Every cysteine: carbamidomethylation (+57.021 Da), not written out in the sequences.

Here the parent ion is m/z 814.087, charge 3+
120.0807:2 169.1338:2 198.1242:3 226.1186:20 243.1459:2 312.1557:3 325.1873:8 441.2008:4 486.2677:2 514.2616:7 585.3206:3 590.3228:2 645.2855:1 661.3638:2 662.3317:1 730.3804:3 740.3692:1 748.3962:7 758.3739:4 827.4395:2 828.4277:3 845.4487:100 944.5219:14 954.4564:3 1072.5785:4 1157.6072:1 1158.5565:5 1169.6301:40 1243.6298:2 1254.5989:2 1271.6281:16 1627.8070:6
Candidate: NKDGVPVDEFGLPQVPSAVQTSR
Conf.: 99%
Modifications: none | Backbone bonds with an ion: 10 of 22 | Measured neutral mass: 2439.239 Da | Residues the ladder does not order: N1-K2, D3-V5, P6-E9, F10-L12, V19-R23
Assignments:
845.4487	y_8
1169.6301	y_11
226.1186	b_2-17
1271.6281	b_12
944.5219	y_9
325.1873	PQV internal
748.3962	y_7
514.2616	b_5
1072.5785	y_10
441.2008	PVDE internal
954.4564	b_9
730.3804	y_7-18
828.4277	y_8-17
585.3206	y_11^2
312.1557	PVD internal
590.3228	y_5
827.4395	y_8-18
243.1459	b_2
1243.6298	a_12
1254.5989	b_12-17
120.0807	immonium F
661.3638	y_6
486.2677	a_5
645.2855	PVDEFG internal

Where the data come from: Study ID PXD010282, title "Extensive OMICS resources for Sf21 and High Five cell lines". The study covers Spodoptera frugiperda and Trichoplusia ni. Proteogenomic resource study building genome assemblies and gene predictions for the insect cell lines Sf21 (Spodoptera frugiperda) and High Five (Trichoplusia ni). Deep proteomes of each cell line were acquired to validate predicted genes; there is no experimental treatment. Sample conditions: strain: High Five; material: cells; extract: tryptic peptides, high pH reversed-phase prefractionated; method: MaxQuant Andromeda peak list, HCD FTMS. The peptides come from proteins digested with trypsin. Peaks come from MaxQuant's processed lists, in which most multiply charged fragments are given as 1+.